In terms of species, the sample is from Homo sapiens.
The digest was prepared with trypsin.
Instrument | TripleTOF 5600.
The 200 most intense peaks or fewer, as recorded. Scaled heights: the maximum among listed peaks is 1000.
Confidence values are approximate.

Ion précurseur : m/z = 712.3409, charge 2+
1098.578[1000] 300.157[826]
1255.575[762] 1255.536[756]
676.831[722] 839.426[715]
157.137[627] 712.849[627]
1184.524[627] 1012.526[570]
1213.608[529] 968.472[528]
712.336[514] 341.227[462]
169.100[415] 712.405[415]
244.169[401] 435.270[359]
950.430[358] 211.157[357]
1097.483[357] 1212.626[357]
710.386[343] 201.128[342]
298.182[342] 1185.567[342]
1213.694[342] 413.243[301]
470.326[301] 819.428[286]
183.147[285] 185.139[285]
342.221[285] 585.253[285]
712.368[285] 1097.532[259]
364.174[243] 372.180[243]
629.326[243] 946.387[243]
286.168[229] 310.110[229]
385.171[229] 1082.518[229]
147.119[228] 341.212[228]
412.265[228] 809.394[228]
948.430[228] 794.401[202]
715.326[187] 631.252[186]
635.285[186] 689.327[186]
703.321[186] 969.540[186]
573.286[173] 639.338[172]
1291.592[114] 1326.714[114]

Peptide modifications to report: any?
No modification to report.

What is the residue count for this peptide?
Peptide length = 12 residues.

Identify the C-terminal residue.
Arginine [R].

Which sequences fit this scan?
APASEEEFQFLR
Certainty: 99%

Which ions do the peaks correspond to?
[(435.27, "y3"), (710.39, "y5"), (839.43, "y6"), (968.47, "y7"), (1097.53, "y8"), (1255.58, "y10"), (676.83, "y11^2"), (169.10, "b2"), (585.25, "b6"), (385.17, "internal PASE")]